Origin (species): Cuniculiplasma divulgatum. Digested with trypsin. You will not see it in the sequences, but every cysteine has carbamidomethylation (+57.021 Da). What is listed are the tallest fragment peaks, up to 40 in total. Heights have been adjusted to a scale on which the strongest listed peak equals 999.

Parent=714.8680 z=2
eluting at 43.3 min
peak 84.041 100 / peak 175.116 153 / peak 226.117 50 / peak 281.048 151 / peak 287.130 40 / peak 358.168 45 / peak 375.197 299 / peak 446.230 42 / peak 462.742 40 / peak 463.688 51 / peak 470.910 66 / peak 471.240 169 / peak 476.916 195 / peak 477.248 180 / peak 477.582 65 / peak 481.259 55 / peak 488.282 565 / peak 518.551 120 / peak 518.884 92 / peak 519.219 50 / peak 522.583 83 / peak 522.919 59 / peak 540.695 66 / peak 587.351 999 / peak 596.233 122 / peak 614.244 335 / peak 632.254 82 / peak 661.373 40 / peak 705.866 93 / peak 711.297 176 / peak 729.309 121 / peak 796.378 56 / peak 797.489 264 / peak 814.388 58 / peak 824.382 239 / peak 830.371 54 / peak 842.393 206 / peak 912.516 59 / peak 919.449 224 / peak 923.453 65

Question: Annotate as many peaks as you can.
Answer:
175.116 → y1 +R
375.197 → y3 +AE
488.282 → y4 +I
587.351 → y5 +V
797.489 → y7 +PI
912.516 → y8 +D
632.254 → b6
729.309 → b7 +P
842.393 → b8 +I
471.240 → b9++ +V
287.130 → y2-NH3
358.168 → y3-NH3
614.244 → b6-H2O
711.297 → b7-H2O
824.382 → b8-H2O
923.453 → b9-H2O
705.866 → precursor-H2O++

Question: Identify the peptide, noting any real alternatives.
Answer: EGSDKDPIVIAER (confidence 0.99)